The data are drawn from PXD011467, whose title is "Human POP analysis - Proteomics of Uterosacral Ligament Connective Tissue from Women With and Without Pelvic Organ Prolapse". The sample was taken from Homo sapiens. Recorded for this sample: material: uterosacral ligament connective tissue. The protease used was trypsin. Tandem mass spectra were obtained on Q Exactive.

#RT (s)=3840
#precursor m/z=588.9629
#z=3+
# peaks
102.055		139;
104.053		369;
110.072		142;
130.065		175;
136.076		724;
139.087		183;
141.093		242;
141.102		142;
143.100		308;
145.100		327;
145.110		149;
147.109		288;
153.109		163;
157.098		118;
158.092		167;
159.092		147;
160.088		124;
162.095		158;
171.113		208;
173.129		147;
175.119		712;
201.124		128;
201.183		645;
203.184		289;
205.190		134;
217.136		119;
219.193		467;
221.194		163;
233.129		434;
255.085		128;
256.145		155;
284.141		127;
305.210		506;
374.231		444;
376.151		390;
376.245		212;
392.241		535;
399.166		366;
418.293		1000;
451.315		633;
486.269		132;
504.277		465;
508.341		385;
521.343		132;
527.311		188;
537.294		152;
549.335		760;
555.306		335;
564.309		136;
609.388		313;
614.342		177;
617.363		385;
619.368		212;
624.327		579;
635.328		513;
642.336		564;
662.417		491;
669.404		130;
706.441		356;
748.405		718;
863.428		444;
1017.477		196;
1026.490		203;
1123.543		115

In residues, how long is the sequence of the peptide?
Peptide length = 12 residues.

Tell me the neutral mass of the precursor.
1763.867 Da. Working: subtract the proton mass 1.00728 from the m/z, then multiply by 3.

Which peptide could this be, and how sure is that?
#1 (+304.21)-SYSPYDMLESIR - 99%

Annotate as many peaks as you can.
imm. E 102.055, imm. M 104.053, imm. Y 136.076, y1-NH3 158.092, y1 175.119, intact tag 305.210, internal-PYD 376.151, b1 392.241, y4-H2O 486.269, y4 504.277, a2 527.311, b2-H2O 537.294, b2 555.306, a3 614.342, y5 617.363, b3-H2O 624.327, b3 642.336, y6 748.405, y7 863.428, b6 1017.477, y8 1026.490, y9 1123.543

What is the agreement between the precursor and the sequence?
We calculate m/z 588.9642, so the error is -2.2 ppm.

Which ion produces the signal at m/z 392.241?
The peak at m/z 392.241 comes from b1, that is, the first residue (S), charge 1+.

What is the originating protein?
Annexin A2 (ANXA2, P07355), residues 234 to 245 (shared; other genes: 1).

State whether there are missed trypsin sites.
Zero missed sites.